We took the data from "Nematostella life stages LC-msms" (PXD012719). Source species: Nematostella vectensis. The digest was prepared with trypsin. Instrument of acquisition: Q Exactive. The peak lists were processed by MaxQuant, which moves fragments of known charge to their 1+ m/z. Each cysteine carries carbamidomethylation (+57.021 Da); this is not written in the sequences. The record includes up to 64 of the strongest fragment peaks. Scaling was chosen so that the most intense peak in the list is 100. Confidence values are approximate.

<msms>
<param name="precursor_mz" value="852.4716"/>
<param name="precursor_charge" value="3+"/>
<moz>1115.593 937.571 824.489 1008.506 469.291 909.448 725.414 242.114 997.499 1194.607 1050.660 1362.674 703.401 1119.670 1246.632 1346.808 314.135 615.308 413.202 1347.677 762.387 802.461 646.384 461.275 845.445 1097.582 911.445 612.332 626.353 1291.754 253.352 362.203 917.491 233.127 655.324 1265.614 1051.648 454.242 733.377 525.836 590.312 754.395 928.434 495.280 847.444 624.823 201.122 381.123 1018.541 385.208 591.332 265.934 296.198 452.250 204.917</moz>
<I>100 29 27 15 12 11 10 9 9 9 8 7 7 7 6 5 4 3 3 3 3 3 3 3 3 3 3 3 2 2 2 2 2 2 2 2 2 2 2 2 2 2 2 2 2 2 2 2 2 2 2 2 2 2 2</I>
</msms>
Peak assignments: y3 (362.203); y4 (461.275); y5 (590.312); y6 (703.401); y7 (802.461); y8 (917.491); y9 (1018.541); y10 (1115.593); y11 (1246.632); y12 (1347.677); b6 (626.353); b7 (725.414); b8 (824.489); b9 (937.571); b10 (1050.660); y10-H2O (1097.582); y11-NH3++ (615.308); b11-H2O (1119.670); b13-H2O (1291.754); int. LS (201.122); int. PTD (314.135); int. PTSV (385.208); int. PTDV (413.202); int. PTSVQV (612.332); int. PTDVLE (655.324)
Top hit: LPTSVQVVLLSATMPTDVLEVTNK [99%]
Calculated monoisotopic mass: 2554.3928 Da; Matched intensity: 66%; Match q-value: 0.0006; From protein: RNA helicase (NEMVEDRAFT_v1g236625, A7RTJ5); Location: 209-232; Taxon: Nematostella vectensis; Precursor neutral mass: 2554.393 Da; Order not fixed by the main ion series: L1-Q6, S11-A12, T22-K24